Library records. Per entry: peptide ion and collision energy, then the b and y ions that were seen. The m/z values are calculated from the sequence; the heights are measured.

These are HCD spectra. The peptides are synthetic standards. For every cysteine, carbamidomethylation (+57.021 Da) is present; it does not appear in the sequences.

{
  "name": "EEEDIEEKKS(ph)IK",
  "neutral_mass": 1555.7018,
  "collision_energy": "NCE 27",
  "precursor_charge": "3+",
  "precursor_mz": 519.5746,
  "ms2": [[147.1128, 0.11, "y1"], [259.0925, 0.08, "b2"], [260.1969, 0.10, "y2"], [342.1962, 0.06, "y5(2+)"], [406.7175, 0.06, "y6(2+)"], [471.2388, 0.47, "y7(2+)"], [527.7808, 0.39, "y8(2+)"], [585.2943, 0.83, "y9(2+)"], [649.8156, 1.00, "y10(2+)"], [683.3851, 0.04, "y5"], [714.3369, 0.10, "y11(2+)"], [812.4277, 0.04, "y6"], [941.4703, 0.05, "y7"]]
}

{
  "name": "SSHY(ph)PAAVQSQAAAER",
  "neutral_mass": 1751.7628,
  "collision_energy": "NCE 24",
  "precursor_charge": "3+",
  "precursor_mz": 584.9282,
  "ms2": [[175.1190, 0.04, "y1"], [304.1616, 0.06, "y2"], [323.1694, 0.03, "y6(2+)"], [362.1285, 0.02, "b6(2+)"], [366.6854, 0.15, "y7(2+)"], [375.1987, 0.18, "y3"], [397.6471, 0.19, "b7(2+)"], [430.7147, 0.21, "y8(2+)"], [446.2358, 0.46, "y4"], [447.1813, 0.36, "b8(2+)"], [480.2489, 0.10, "y9(2+)"], [511.2106, 0.35, "b9(2+)"], [517.2729, 0.69, "y5"], [554.7266, 0.19, "b10(2+)"], [555.1599, 0.10, "b4"], [618.7559, 0.12, "b11(2+)"], [645.3315, 0.32, "y6"], [654.2744, 0.22, "b12(2+)"], [689.7930, 0.04, "b13(2+)"], [723.2498, 0.10, "b6"], [732.3635, 1.00, "y7"], [794.2869, 0.84, "b7"], [860.4221, 0.39, "y8"], [893.3553, 0.62, "b8"], [959.4905, 0.02, "y9"], [1021.4139, 0.17, "b9"], [1108.4459, 0.02, "b10"]]
}

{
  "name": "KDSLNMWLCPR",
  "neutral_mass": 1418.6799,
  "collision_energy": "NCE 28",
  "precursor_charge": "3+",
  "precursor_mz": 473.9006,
  "ms2": [[166.0842, 0.01, "b3(2+)"], [175.1190, 0.09, "y1"], [216.6048, 0.03, "y3(2+)"], [244.1292, 0.04, "b2"], [272.1717, 0.15, "y2"], [273.1469, 0.04, "y4(2+)"], [331.1612, 0.02, "b3"], [366.1865, 0.04, "y5(2+)"], [431.7068, 0.01, "y6(2+)"], [432.2024, 0.51, "y3"], [438.2076, 0.04, "b7(2+)"], [444.2453, 0.06, "b4"], [545.2864, 1.00, "y4"], [558.2882, 0.17, "b5"], [689.3287, 0.37, "b6"], [731.3657, 0.30, "y5"], [862.4062, 0.03, "y6"], [875.4080, 0.07, "b7"]]
}

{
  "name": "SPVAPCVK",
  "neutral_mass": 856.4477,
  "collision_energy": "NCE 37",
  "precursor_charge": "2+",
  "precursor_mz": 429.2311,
  "ms2": [[147.1128, 0.09, "y1"], [185.0921, 0.34, "b2"], [246.1812, 0.14, "y2"], [252.1360, 0.03, "y4(2+)"], [284.1605, 0.11, "b3"], [337.1887, 0.10, "y6(2+)"], [355.1976, 0.04, "b4"], [385.7151, 0.07, "y7(2+)"], [406.2119, 0.24, "y3"], [503.2646, 1.00, "y4"], [574.3018, 0.53, "y5"], [673.3702, 0.26, "y6"], [770.4229, 0.01, "y7"]]
}

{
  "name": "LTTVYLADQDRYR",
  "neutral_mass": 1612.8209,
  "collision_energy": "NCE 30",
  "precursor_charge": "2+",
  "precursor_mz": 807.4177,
  "ms2": [[175.1190, 0.35, "y1"], [215.1390, 0.14, "b2"], [316.1867, 0.19, "b3"], [338.1823, 0.20, "y2"], [415.2551, 0.20, "b4"], [426.7016, 0.05, "y6(2+)"], [494.2834, 1.00, "y3"], [518.7621, 0.08, "y8(2+)"], [578.3184, 0.16, "b5"], [600.2938, 0.15, "y9(2+)"], [609.3104, 0.04, "y4"], [649.8280, 0.19, "y10(2+)"], [691.4025, 0.06, "b6"], [700.3519, 0.30, "y11(2+)"], [737.3689, 0.66, "y5"], [750.8757, 0.23, "y12(2+)"], [852.3959, 0.08, "y6"], [877.4666, 0.13, "b8"], [923.4330, 0.18, "y7"], [1036.5171, 0.11, "y8"], [1120.5521, 0.08, "b10"], [1199.5803, 0.15, "y9"], [1276.6532, 0.05, "b11"], [1439.7166, 0.09, "b12"]]
}

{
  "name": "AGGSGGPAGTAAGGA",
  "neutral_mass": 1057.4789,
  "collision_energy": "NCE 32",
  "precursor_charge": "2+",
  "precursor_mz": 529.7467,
  "ms2": [[129.0659, 0.18, "b2"], [147.0764, 1.00, "y2"], [186.0873, 0.25, "b3"], [204.0979, 0.70, "y3"], [273.1194, 0.09, "b4"], [275.1350, 0.29, "y4"], [330.1408, 0.05, "b5"], [346.1721, 0.12, "y5"], [387.1623, 0.08, "b6"], [447.2198, 0.07, "y6"], [484.2150, 0.09, "b7"], [504.2412, 0.10, "y7"], [555.2521, 0.15, "b8"], [612.2736, 0.07, "b9"], [672.3311, 0.10, "y9"], [713.3213, 0.12, "b10"], [729.3526, 0.05, "y10"], [784.3584, 0.30, "b11"], [855.3955, 0.12, "b12"], [912.4170, 0.10, "b13"], [969.4385, 0.04, "b14"]]
}

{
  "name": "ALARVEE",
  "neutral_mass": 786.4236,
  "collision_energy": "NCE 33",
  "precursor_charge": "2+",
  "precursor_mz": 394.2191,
  "ms2": [[148.0604, 0.08, "y1"], [185.1284, 0.08, "b2"], [376.1714, 0.02, "y3"], [412.2667, 0.06, "b4"], [511.3351, 0.02, "b5"], [532.2725, 0.06, "y4"], [603.3097, 1.00, "y5"], [640.3777, 0.04, "b6"], [716.3937, 0.16, "y6"]]
}

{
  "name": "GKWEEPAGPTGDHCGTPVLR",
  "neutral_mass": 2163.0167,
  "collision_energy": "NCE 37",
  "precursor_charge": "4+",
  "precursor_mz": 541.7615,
  "ms2": [[175.1190, 0.62, "y1"], [186.1237, 0.28, "b2"], [242.6657, 0.17, "y4(2+)"], [288.2030, 0.13, "y2"], [364.1741, 0.19, "b6(2+)"], [372.2030, 0.12, "b3"], [387.2714, 0.10, "y3"], [399.6927, 0.05, "b7(2+)"], [437.2154, 0.10, "y12(3+)"], [470.2451, 0.51, "y8(2+)"], [484.3242, 1.00, "y4"], [501.2456, 0.25, "b4"], [508.2175, 0.13, "b14(3+)"], [512.2526, 0.08, "y15(3+)"], [527.2536, 0.10, "b10(2+)"], [527.7585, 0.15, "y9(2+)"], [556.2693, 0.49, "y10(2+)"], [585.3719, 0.12, "y5"], [598.2809, 0.18, "y17(3+)"], [606.7932, 0.76, "y11(2+)"], [613.2778, 0.10, "b12(2+)"], [630.2882, 0.70, "b5"], [642.3933, 0.93, "y6"], [655.3195, 0.73, "y12(2+)"], [683.8303, 0.88, "y13(2+)"], [719.3488, 0.36, "y14(2+)"], [727.3409, 0.04, "b6"], [767.8752, 0.08, "y15(2+)"], [798.3781, 0.08, "b7"], [802.4240, 0.98, "y7"], [855.3995, 0.12, "b8"], [939.4829, 0.43, "y8"], [1054.5099, 0.09, "y9"], [1111.5312, 0.24, "y10"], [1212.5790, 0.14, "y11"]]
}

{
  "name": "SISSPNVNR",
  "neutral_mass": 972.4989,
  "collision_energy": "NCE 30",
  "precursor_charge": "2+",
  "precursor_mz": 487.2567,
  "ms2": [[175.1190, 0.03, "y1"], [201.1234, 0.24, "b2"], [288.1554, 0.03, "b3"], [289.1619, 0.02, "y2"], [300.1666, 0.13, "y5(2+)"], [343.6826, 0.02, "y6(2+)"], [502.2732, 0.03, "y4"], [599.3260, 0.32, "y5"], [686.3580, 0.15, "y6"], [773.3900, 1.00, "y7"]]
}

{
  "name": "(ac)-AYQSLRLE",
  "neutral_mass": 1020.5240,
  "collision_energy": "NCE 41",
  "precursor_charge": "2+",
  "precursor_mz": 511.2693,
  "ms2": [[148.0604, 0.10, "y1"], [261.1445, 0.10, "y2"], [277.1183, 0.10, "b2"], [417.2456, 0.21, "y3"], [530.3297, 0.21, "y4"], [617.3617, 1.00, "y5"], [745.4203, 0.38, "y6"], [761.3940, 0.04, "b6"], [908.4836, 0.05, "y7"]]
}

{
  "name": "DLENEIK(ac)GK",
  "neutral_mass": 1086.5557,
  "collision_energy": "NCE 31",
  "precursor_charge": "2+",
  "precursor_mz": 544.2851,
  "ms2": [[147.1128, 0.05, "y1"], [204.1343, 0.43, "y2"], [229.1183, 0.68, "b2"], [358.1609, 0.11, "b3"], [374.2398, 0.79, "y3"], [430.2296, 0.03, "y7(2+)"], [472.2038, 0.04, "b4"], [486.7717, 0.01, "y8(2+)"], [487.3239, 0.48, "y4"], [601.2464, 0.11, "b5"], [616.3665, 0.29, "y5"], [714.3304, 0.01, "b6"], [730.4094, 0.92, "y6"], [859.4520, 1.00, "y7"]]
}

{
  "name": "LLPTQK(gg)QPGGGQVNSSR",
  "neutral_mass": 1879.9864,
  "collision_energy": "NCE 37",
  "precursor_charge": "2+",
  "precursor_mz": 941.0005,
  "ms2": [[175.1190, 0.05, "y1"], [262.1510, 0.03, "y2"], [463.2259, 0.05, "y4"], [562.2944, 0.03, "y5"], [747.3744, 0.04, "y7"], [804.3959, 0.04, "y8"], [827.9164, 0.03, "y15(2+)"], [861.4173, 0.06, "y9"], [958.4701, 1.00, "y10"], [1086.5287, 0.25, "y11"], [1328.6665, 0.13, "y12"], [1654.8256, 0.04, "y15"]]
}

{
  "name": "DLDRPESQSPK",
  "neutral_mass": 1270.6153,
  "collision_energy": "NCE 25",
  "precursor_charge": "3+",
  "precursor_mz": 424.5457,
  "ms2": [[229.1183, 0.05, "b2"], [244.1656, 0.03, "y2"], [331.1976, 0.02, "y3"], [386.6954, 0.01, "y7(2+)"], [464.7460, 0.10, "y8(2+)"], [522.2595, 1.00, "y9(2+)"], [546.2882, 0.03, "y5"], [578.8015, 0.05, "y10(2+)"], [772.3835, 0.02, "y7"]]
}